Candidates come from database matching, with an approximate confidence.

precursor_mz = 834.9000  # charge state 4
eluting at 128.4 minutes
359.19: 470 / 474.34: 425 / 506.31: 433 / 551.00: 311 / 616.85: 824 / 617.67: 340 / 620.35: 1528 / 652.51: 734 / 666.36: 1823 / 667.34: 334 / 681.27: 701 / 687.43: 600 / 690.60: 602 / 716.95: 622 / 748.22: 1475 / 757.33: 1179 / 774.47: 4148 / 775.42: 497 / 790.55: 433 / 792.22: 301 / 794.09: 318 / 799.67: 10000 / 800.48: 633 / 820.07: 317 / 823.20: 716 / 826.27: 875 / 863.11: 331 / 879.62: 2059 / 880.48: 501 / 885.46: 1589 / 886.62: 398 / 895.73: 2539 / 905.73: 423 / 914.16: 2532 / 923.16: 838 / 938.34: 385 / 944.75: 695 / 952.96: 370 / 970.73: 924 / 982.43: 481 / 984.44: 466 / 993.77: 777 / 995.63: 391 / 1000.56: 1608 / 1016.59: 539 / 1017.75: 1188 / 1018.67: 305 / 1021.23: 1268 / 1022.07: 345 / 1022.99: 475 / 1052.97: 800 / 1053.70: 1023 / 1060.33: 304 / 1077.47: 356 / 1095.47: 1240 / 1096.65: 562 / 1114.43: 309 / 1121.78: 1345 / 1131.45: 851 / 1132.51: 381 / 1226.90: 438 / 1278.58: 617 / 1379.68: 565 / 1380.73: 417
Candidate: (+229.16)-SYADQSTLHAEDPLSITFMDQHNFSPR
Posterior probability: 99%
Modified residues: a TMT 6/10/11-plex tag on the N-terminus | Calculated monoisotopic mass: 3335.5720 Da | Precursor error: -0.3 ppm | Explained intensity: 61% | Cleavages seen: 18 of 26 | Protein: Receptor-type tyrosine-protein phosphatase kappa (PTPRK, Q15262) | Taxon: Homo sapiens | Measured neutral mass: 3335.571 Da | Residues the ladder does not order: S1-D4, Q5-L8, S25-R27
Fragment matches:
359.19: 470 "y3" / 474.34: 425 "none" / 506.31: 433 "y4" / 551.00: 311 "none" / 616.85: 824 "b9^2" / 617.67: 340 "none" / 620.35: 1528 "y5" / 652.51: 734 "b10^2" / 666.36: 1823 "b4" / 667.34: 334 "b4 M+1" / 681.27: 701 "none" / 687.43: 600 "none" / 690.60: 602 "none" / 716.95: 622 "b11^2" / 748.22: 1475 "y19^3" / 757.33: 1179 "y6" / 774.47: 4148 "b12^2" / 775.42: 497 "none" / 790.55: 433 "y13^2" / 792.22: 301 "none" / 794.09: 318 "none" / 799.67: 10000 "none" / 800.48: 633 "none" / 820.07: 317 "none" / 823.20: 716 "b13^2" / 826.27: 875 "none" / 863.11: 331 "none" / 879.62: 2059 "b14^2" / 880.48: 501 "none" / 885.46: 1589 "y7" / 886.62: 398 "y7 M+1" / 895.73: 2539 "y15^2" / 905.73: 423 "none" / 914.16: 2532 "b15-18^2" / 923.16: 838 "b15^2" / 938.34: 385 "none" / 944.75: 695 "none" / 952.96: 370 "y16^2" / 970.73: 924 "b16-18^2" / 982.43: 481 "none" / 984.44: 466 "none" / 993.77: 777 "none" / 995.63: 391 "none" / 1000.56: 1608 "y8" / 1016.59: 539 "none" / 1017.75: 1188 "y17^2" / 1018.67: 305 "none" / 1021.23: 1268 "b17-18^2" / 1022.07: 345 "none" / 1022.99: 475 "none" / 1052.97: 800 "y18^2" / 1053.70: 1023 "none" / 1060.33: 304 "none" / 1077.47: 356 "b8-18" / 1095.47: 1240 "b8" / 1096.65: 562 "b8 M+1" / 1114.43: 309 "none" / 1121.78: 1345 "y19^2" / 1131.45: 851 "y9" / 1132.51: 381 "y9 M+1" / 1226.90: 438 "none" / 1278.58: 617 "y10" / 1379.68: 565 "y11" / 1380.73: 417 "y11 M+1"

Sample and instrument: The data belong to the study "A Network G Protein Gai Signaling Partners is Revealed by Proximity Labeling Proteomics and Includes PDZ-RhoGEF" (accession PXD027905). The specimen is from Homo sapiens. The protease here was trypsin. Instrument and fragmentation method: Orbitrap Fusion, CID. Fragments were measured at unit resolution, so match them within 0.5 m/z.